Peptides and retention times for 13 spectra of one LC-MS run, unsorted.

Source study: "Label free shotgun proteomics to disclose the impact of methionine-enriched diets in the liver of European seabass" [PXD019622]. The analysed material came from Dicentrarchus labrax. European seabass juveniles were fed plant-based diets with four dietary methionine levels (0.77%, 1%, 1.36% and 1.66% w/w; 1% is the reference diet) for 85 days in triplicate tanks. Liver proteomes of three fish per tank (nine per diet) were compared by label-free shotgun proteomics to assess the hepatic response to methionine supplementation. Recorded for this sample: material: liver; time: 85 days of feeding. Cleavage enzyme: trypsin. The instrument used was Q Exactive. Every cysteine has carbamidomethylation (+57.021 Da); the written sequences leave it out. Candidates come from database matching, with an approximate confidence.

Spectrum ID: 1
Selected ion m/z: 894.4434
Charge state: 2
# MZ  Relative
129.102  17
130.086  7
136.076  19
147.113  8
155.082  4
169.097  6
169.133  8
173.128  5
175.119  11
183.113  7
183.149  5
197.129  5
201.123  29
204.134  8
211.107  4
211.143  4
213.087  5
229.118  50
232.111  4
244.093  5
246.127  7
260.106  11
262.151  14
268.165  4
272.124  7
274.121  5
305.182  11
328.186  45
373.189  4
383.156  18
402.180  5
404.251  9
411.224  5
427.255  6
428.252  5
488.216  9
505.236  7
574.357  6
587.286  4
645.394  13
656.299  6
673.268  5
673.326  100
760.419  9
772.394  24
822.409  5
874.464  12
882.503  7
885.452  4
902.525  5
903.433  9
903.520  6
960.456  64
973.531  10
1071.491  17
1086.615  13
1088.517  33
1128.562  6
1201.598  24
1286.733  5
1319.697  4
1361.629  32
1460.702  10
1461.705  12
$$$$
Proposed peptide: DLVVCLQGMVPANESR
Chance of being right: 99%
Other possibilities: n/a
Matched peaks:
673.326,y6
960.456,y9
229.118,b2
328.186,b3
1088.517,y10
1361.629,y12
201.123,a2
772.394,y7
1201.598,y11
1071.491,y10-NH3
262.151,y2
1461.705,y13 isotope
260.106,int(VC)
175.119,y1
1460.702,y13
903.433,y8
169.133,int(VP-CO)
246.127,int(CL-CO)
505.236,y4
427.255,b4
656.299,y6-NH3
169.097,int(PA)
244.093,int(NE)
402.180,int(CLQ)
274.121,int(CL)
197.129,int(VP)
268.165,int(VPA)
885.452,b8
211.107,b2-H2O
373.189,int(VCL)
232.111,int(VC-CO)
587.286,b5
Elution time: 116.5 minutes

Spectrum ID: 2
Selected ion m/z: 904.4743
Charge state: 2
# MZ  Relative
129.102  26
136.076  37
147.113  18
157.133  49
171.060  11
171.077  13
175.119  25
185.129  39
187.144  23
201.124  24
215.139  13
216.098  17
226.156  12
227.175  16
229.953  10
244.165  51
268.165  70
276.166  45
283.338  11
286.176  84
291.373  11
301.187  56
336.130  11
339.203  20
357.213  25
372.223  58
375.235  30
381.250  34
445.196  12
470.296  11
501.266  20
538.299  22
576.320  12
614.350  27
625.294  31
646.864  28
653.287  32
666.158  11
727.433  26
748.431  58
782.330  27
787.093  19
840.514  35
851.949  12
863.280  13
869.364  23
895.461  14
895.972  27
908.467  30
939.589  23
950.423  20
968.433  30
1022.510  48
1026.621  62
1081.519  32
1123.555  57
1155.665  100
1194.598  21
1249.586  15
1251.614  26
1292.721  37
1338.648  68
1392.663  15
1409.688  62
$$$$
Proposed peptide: LSEDAHESVLLLEAGPK
Chance of being right: 99%
Other possibilities: n/a
Matched peaks:
1155.665,y11
1026.621,y10
372.223,y4
301.187,y3
244.165,y2
1292.721,y12
840.514,y8
1081.519,b10
653.287,b6
625.294,a6
968.433,b9
646.864,y12²⁺
614.350,y6
782.330,b7
895.972,p-NH3²⁺
129.102,y1-H2O
727.433,y7
201.124,b2
869.364,b8
939.589,y9
1194.598,b11
501.266,y5
950.423,b9-H2O
147.113,y1
227.175,int(LL)
895.461,p-H2O²⁺
445.196,b4
226.156,y2-H2O
470.296,y9²⁺
Elution time: 79.2 minutes

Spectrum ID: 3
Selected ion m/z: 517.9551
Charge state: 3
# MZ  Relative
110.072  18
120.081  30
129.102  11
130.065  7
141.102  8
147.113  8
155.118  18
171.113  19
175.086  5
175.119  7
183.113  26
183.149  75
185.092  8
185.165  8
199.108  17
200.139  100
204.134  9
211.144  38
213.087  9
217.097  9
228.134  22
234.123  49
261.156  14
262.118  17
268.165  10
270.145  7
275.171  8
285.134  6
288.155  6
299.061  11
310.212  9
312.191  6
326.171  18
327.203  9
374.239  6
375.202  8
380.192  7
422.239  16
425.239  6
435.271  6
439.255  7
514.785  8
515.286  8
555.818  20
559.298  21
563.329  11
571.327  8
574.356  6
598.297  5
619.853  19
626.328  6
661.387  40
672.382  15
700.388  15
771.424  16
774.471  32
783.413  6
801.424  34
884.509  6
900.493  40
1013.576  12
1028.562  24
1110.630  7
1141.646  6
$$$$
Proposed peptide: NLVDPLVEIHFAGK
Chance of being right: 99%
Other possibilities: n/a
Matched peaks:
200.139,a2
900.493,y8
801.424,y7
120.081,Imm-F
228.134,b2
559.298,y5
555.818,y10²⁺
110.072,Imm-H
326.171,int(DPL)
422.239,y4
672.382,y6
1013.576,y9
129.102,y1-H2O
204.134,y2
327.203,b3
310.212,int(PLV)
147.113,y1
275.171,y3
380.192,int(EIH)
439.255,int(PLVE)
1110.630,y10
425.239,int(LVDP)
783.413,y7-H2O
Probable co-eluting peptide: TPIPLGSLAHQIFR, 3+, precursor 517.30. Ions: y1 175.119, b2 199.108, b3 312.191, y3 435.271, y4 563.329, y5 700.388, y6 771.424, y7 884.509, y9 1028.562, y10 1141.646
Elution time: 107.6 minutes

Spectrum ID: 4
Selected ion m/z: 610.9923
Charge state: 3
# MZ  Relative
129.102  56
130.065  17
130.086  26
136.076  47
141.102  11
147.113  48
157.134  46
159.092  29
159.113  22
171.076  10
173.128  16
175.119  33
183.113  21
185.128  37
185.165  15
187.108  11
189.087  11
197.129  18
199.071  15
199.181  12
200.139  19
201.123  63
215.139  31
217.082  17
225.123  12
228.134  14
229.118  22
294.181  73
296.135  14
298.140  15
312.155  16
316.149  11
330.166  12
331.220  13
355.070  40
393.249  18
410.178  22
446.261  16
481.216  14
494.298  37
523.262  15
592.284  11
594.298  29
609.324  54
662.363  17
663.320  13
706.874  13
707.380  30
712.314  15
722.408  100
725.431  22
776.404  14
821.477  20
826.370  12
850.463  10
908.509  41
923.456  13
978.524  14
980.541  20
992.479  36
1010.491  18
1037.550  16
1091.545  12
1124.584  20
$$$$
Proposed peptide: IATGHNLSESVLDTVFK
Chance of being right: 99%
Other possibilities: n/a
Matched peaks:
722.408,y6
294.181,y2
201.123,int(LS)
129.102,y1-H2O
609.324,y5
147.113,y1
157.134,a2
908.509,y8
494.298,y4
185.128,b2
992.479,b10-H2O
707.380,b7
594.298,b6
130.086,y1-NH3
410.178,int(TGHN)
159.113,int(SV-CO)
229.118,int(LD)
183.113,int(LS-H2O)
821.477,y7
1124.584,y10
200.139,int(NL-CO)
1010.491,b10
197.129,y3²⁺
393.249,y3
217.082,int(SE)
1037.550,y9
173.128,int(LS-CO)
312.155,int(LSE-H2O)
298.140,int(ESV-H2O)
199.071,int(SE-H2O)
776.404,b8-H2O
228.134,int(NL)
296.135,int(TGH)
923.456,b9
1091.545,b11-H2O
330.166,int(LSE)
316.149,int(ESV)
189.087,int(SE-CO)
187.108,int(SV)
Elution time: 103.4 minutes

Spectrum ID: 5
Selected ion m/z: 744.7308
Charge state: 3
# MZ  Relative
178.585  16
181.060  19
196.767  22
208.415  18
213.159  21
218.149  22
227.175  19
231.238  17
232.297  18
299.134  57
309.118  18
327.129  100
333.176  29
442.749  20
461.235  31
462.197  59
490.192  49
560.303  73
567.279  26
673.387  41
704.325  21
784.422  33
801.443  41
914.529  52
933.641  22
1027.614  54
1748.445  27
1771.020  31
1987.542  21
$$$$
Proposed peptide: (-17.03)-QSGAYLTTTEAVLLQLVQDAK
Chance of being right: 99%
Other possibilities: n/a
Matched peaks:
327.129,b4
560.303,y5
462.197,a5
299.134,a4
1027.614,y9
914.529,y8
490.192,b5
673.387,y6
801.443,y7
784.422,y7-NH3
461.235,y4
333.176,y3
218.149,y2
213.159,int(VL)
704.325,b7
181.060,b2-H2O
227.175,int(LL)
309.118,b4-H2O
Elution time: 155.0 minutes

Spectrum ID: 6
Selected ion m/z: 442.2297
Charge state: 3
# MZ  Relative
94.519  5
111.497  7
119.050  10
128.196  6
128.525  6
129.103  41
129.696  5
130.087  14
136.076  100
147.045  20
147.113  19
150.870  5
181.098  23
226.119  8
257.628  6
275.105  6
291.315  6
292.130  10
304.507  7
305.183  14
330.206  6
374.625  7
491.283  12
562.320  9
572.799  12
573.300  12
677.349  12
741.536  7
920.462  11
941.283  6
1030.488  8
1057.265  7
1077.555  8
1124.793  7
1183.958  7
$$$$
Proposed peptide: YQLDKDASVSAK
Chance of being right: 99%
Other possibilities: n/a
Matched peaks:
136.076,Imm-Y
129.103,y1-H2O
147.113,y1
130.087,y1-NH3
305.183,y3
677.349,y7
573.300,y11-NH3²⁺ isotope
491.283,y5
572.799,y11-NH3²⁺
920.462,y9
292.130,b2
562.320,y6
275.105,b2-NH3
Elution time: 25.5 minutes

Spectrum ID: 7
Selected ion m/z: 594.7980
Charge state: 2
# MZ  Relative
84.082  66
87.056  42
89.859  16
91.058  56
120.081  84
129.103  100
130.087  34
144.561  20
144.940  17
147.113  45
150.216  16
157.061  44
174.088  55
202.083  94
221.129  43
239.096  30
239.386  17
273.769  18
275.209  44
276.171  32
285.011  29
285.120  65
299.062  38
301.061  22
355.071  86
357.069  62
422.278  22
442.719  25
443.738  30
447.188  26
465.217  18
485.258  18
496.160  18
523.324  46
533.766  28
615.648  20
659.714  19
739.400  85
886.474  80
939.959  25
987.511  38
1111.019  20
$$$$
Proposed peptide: NSTFSETFKK
Chance of being right: 99%
Other possibilities: n/a
Matched peaks:
129.103,y1-H2O
202.083,b2
739.400,y6
120.081,Imm-F
886.474,y7
84.082,Imm-K-NH3
285.120,b3-H2O
174.088,a2
523.324,y4
147.113,y1
275.209,y2
87.056,a1
987.511,y8
130.087,y1-NH3
276.171,int(FK)
443.738,y7²⁺
422.278,y3
485.258,y8-H2O²⁺
Elution time: 26.3 minutes

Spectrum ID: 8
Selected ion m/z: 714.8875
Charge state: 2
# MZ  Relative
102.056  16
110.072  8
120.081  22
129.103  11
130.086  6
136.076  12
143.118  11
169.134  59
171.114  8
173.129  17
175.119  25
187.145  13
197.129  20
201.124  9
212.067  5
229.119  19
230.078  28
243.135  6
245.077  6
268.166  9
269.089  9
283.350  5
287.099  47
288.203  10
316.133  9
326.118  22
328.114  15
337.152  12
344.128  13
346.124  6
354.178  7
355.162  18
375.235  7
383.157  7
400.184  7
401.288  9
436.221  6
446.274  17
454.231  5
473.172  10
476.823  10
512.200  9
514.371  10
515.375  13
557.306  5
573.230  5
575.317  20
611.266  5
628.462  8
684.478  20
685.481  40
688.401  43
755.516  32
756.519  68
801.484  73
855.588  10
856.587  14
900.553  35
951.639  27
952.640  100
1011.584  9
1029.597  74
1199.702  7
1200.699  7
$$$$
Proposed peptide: DNGIEVLLEALSR
Chance of being right: 98%
Other possibilities: n/a
Matched peaks:
1029.597,y9
801.484,y7
287.099,b3
688.401,y6
900.553,y8
230.078,b2
175.119,y1
575.317,y5
446.274,y4
102.056,Imm-E
1011.584,y9-H2O
512.200,b5-NH3
269.089,b3-H2O
400.184,b4
1200.699,y11 isotope
383.157,b4-NH3
1199.702,y11
375.235,y3
611.266,b6-NH3
557.306,y5-H2O
212.067,b2-H2O
Elution time: 150.2 minutes

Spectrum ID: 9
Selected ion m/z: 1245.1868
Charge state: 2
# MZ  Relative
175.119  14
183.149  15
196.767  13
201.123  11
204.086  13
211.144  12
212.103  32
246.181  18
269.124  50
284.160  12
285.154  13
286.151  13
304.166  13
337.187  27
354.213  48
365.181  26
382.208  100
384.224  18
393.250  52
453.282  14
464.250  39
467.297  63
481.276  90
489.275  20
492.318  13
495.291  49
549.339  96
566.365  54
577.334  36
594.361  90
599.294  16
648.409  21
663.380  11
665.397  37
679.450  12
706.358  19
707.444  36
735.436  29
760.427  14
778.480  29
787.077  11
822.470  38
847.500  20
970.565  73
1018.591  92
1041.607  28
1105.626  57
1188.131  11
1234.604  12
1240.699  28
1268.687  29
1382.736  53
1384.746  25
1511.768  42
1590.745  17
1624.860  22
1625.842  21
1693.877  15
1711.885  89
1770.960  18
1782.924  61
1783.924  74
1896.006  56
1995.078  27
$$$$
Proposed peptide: LPNGLVIASLENYSPVSSVGVFVK
Chance of being right: 99%
Other possibilities: n/a
Matched peaks:
382.208,b4
549.339,y5
1018.591,y10
481.276,int(PNGLV)
594.361,b6
1711.885,y16
1783.924,y17 isotope
467.297,a5
1782.924,y17
1105.626,y11
1896.006,y18
566.365,a6
1382.736,y13
393.250,y3
269.124,int(PNG)
495.291,b5
354.213,a4
1511.768,y14
822.470,y8
707.444,b7
577.334,b6-NH3
212.103,int(PN)
735.436,y7
1268.687,y12
778.480,b8
1995.078,y19
365.181,b4-NH3
1384.746,b13
1624.860,y15
648.409,y6
847.500,b9-H2O
246.181,y2
384.224,int(NGLV)
183.149,a2
1693.877,y16-H2O
285.154,int(NGL)
492.318,y4
304.166,int(GVF)
679.450,a7
284.160,int(SPV)
211.144,b2
201.123,int(SL)
Elution time: 144.9 minutes

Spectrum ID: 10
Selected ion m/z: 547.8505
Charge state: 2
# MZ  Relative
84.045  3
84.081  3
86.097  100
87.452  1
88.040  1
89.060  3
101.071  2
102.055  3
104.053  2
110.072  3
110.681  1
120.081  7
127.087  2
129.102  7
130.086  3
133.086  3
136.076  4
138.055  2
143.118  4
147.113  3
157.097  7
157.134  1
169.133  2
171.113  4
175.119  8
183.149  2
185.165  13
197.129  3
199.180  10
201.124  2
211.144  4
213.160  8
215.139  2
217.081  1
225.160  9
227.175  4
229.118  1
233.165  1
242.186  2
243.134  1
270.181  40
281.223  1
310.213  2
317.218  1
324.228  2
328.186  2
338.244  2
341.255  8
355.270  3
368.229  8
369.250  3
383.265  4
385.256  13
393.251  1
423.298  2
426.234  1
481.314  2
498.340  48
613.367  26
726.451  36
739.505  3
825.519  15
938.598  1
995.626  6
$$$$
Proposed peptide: VGLVLDLPLR
Chance of being right: 99%
Other possibilities: n/a
Matched peaks:
86.097,Imm-L/I
498.340,y4
270.181,b3
726.451,y6
613.367,y5
825.519,y7
185.165,int(LV-CO)
385.256,y3
175.119,y1
213.160,int(LV)
368.229,y3-NH3
341.255,a4
157.097,b2
129.102,a2
995.626,y9
143.118,int(GL-CO)
383.265,int(GLVL)
171.113,int(GL)
211.144,int(LP)
369.250,b4
183.149,int(LP-CO)
242.186,a3
481.314,y4-NH3
328.186,int(VLD)
201.124,int(LD-CO)
324.228,int(LPL)
88.040,Imm-D
938.598,y8
229.118,int(LD)
Elution time: 119.6 minutes

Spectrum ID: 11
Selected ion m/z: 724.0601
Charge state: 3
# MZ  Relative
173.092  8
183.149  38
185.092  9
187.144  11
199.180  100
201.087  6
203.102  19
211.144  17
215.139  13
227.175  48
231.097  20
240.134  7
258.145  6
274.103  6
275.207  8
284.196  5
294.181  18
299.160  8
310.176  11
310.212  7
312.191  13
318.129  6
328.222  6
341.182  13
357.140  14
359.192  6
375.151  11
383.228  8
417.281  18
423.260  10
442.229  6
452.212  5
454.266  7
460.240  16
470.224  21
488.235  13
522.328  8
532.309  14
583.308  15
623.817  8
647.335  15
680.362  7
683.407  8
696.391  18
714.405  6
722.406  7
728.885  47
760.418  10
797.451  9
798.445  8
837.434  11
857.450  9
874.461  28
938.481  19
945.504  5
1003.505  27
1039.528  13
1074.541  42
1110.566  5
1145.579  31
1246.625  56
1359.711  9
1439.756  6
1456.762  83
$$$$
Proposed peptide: ILTESGLPITAAENLDDAAKK
Chance of being right: 99%
Other possibilities: n/a
Matched peaks:
199.180,a2
1456.762,y14
1246.625,y12
227.175,b2
728.885,y14²⁺
1074.541,y10
183.149,int(LP-CO)
1145.579,y11
874.461,y8
1003.505,y9
231.097,int(TE)
203.102,int(TE-CO)
294.181,int(PIT-H2O)
696.391,b7-H2O
417.281,y4
211.144,int(LP)
647.335,y6
583.308,b6-H2O
532.309,y5
312.191,int(PIT)
215.139,int(LT)
187.144,int(LT-CO)
375.151,int(TESG)
760.418,y7
857.450,y17²⁺
1359.711,y13
623.817,y12²⁺
275.207,y2
173.092,int(TA)
383.228,int(PITA)
310.212,b3-H2O
454.266,int(PITAA)
680.362,y13²⁺
258.145,y5-NH3²⁺
201.087,int(AE)
328.222,b3
274.103,int(ESG)
318.129,int(TES)
714.405,b7
Elution time: 91.6 minutes

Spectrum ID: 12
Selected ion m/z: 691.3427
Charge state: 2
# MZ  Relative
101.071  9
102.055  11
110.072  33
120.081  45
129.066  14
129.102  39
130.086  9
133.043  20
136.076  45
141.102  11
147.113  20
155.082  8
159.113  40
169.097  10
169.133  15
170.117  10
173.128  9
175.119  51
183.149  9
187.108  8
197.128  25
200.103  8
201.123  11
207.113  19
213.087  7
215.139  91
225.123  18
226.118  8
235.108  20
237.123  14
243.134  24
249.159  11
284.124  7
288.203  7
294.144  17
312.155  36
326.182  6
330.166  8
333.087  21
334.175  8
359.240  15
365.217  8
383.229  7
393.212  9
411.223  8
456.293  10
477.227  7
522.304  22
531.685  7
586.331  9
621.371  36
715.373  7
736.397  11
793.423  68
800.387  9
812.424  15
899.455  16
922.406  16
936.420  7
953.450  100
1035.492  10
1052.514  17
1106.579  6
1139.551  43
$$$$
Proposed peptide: EISVCGDVYALR
Chance of being right: 99%
Other possibilities: n/a
Matched peaks:
953.450,y8
215.139,a2
793.423,y7
175.119,y1
136.076,Imm-Y
1139.551,y10
159.113,int(SV-CO)
312.155,b3-H2O
621.371,y5
243.134,b2
522.304,y4
333.087,int(CGD)
133.043,Imm-C(cam)
235.108,int(YA)
207.113,int(YA-CO)
225.123,b2-H2O
1052.514,y9
359.240,y3
102.055,a1
201.123,int(IS)
736.397,y6
169.097,int(SV-H2O)
1035.492,y9-NH3
173.128,int(IS-CO)
334.175,int(VYA)
411.223,b4-H2O
330.166,b3
187.108,int(SV)
288.203,y2
936.420,y8-NH3
477.227,y8²⁺
Elution time: 84.7 minutes

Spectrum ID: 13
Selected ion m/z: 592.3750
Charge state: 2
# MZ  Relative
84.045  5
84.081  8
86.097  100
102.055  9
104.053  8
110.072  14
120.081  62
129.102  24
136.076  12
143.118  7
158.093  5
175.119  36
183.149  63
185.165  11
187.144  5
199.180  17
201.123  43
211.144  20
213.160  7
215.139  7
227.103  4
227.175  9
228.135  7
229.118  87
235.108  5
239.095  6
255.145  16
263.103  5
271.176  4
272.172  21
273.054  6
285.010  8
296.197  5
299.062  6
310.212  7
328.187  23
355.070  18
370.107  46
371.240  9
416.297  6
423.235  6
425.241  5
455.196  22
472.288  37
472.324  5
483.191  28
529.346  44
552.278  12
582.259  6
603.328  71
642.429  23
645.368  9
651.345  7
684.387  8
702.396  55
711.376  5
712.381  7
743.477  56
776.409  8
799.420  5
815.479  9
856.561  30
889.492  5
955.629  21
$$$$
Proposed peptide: VEVLTLGAIIR
Chance of being right: 99%
Other possibilities: n/a
Matched peaks:
86.097,Imm-L/I
229.118,b2
743.477,y7
529.346,y5
201.123,a2
175.119,y1
856.561,y8
328.187,b3
642.429,y6
955.629,y9
102.055,Imm-E
84.045,Imm-E-H2O
472.324,y4
158.093,y1-NH3
271.176,y2-NH3
Probable co-eluting peptide: GRELPSAFDFVEFTR, 3+, precursor 590.97. Ions: y3 423.235, y4 552.278, y5 651.345, b7 711.376
Elution time: 115.4 minutes